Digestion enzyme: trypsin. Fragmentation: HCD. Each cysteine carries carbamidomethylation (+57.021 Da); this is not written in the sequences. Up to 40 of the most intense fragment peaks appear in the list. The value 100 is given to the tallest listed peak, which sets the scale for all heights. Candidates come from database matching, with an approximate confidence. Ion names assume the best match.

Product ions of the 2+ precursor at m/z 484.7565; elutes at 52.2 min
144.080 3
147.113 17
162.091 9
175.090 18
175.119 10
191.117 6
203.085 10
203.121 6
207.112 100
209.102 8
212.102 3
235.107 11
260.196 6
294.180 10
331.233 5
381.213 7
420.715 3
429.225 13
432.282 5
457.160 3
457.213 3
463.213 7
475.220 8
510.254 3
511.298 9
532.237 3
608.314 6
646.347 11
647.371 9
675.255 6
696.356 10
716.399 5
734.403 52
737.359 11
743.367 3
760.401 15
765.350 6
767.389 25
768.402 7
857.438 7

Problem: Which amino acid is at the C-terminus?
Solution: K, that is, lysine.

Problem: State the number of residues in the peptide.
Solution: Length: 9 residues.

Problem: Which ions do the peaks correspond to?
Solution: y1 +K (147.113), y2 +L (260.196), y3 +A (331.233), y4 +T (432.282), y6 +SQ (647.371), y7 +S (734.403), b2 +SF (235.107), y7-H2O (716.399), a2 (207.112)

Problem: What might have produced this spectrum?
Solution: SFSSQTALK
Confidence: very strong, 99%
Could also be: none
Probable co-eluting peptide: AMASVEYAK (2+), giving b2 (203.085), y3 (381.213), y4 (510.254), y6 (696.356), y7 (767.389)